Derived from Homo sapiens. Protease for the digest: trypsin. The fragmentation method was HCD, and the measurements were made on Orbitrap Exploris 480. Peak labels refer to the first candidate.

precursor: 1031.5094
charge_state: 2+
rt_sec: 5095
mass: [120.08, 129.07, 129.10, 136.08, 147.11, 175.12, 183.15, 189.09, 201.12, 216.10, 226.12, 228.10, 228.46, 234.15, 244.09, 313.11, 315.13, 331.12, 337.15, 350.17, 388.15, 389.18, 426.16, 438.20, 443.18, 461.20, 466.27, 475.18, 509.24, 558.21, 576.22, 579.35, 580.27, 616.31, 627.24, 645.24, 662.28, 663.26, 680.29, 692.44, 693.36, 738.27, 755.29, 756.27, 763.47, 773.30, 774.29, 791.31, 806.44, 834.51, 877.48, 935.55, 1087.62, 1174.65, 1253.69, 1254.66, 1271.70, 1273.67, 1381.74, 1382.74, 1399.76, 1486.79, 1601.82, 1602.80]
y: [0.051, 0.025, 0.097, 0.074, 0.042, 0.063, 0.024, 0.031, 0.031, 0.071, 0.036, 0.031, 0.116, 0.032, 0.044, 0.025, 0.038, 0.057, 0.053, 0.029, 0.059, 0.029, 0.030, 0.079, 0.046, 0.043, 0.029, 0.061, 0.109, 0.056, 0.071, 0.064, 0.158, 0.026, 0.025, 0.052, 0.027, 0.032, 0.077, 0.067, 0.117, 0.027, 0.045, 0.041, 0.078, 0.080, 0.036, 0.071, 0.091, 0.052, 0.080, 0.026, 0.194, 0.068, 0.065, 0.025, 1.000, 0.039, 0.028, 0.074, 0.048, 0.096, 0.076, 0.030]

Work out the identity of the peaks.
y1 at 147.11, y2 at 234.15, y3 at 337.15, y4 at 438.20, y5 at 509.24, y6 at 580.27, y7 at 693.36, y8 at 806.44, y9 at 877.48, y11 at 1087.62, y12 at 1174.65, y13 at 1271.70, y14 at 1399.76, y15 at 1486.79, y16 at 1601.82, b2 at 189.09, b5 at 461.20, b6 at 576.22, b7 at 663.26, b8 at 791.31, y1-H2O at 129.10, y13-H2O at 1253.69, y13-NH3 at 1254.66, y14-H2O at 1381.74, y14-NH3 at 1382.74, b3-H2O at 228.10, b4-H2O at 315.13, b5-H2O at 443.18, b6-H2O at 558.21, b7-H2O at 645.24, b8-H2O at 773.30, b8-NH3 at 774.29, int. SQ at 216.10, int. QP at 226.12, int. QD at 244.09, int. SQD-H2O at 313.11, int. SQD at 331.12, int. GSQD at 388.15, int. PSPLA at 466.27

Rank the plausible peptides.
TSGSQDSQPSPLALLAATCSK
Est. probability: 0.99